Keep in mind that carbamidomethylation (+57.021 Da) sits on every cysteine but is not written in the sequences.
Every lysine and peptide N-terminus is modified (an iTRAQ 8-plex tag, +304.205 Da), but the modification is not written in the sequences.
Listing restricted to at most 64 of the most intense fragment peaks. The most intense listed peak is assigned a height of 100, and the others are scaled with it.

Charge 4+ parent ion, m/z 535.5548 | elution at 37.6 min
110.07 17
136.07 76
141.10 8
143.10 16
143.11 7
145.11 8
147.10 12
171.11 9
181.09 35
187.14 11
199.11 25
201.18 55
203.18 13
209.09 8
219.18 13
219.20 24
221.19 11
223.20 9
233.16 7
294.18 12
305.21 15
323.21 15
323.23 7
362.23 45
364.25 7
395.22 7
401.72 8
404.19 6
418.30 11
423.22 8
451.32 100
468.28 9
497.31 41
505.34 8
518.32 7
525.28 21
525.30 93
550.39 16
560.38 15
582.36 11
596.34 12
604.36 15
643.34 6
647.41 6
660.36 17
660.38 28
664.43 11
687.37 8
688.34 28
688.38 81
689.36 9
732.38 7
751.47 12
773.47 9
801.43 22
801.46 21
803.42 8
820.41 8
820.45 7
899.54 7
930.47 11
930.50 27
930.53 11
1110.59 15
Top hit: GYYIEPTIFSNVK - 99%
Modifications: only the fixed ones
Molecular formula: C87[13C]14H155N21[15N]2O27
Theoretical neutral mass: 2138.1873 Da
Error: +1.3 ppm
Intensity explained: 33%
Bond coverage: 8 of 12
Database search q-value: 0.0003
Stretches of unproven order: Y3-I4, P6-F9
Fragment ions: cleaved tag = 305.21, b1 = 362.23, y1 = 451.32, a2 = 497.31, b2 = 525.30, y2 = 550.39, y3-NH3 = 647.41, a3 = 660.36, y3 = 664.43, y4 = 751.47, b4 = 801.43, b5 = 930.47, b7-H2O = 1110.59

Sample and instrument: This sample is of Arachis hypogaea origin. Recorded for this sample: run type: fraction series; material: shell; extract: high-pH reversed-phase peptide fraction; itraq channels: mixed treatment conditions. Proteins were cut into peptides with trypsin. What were the spectra measured on? TripleTOF 5600.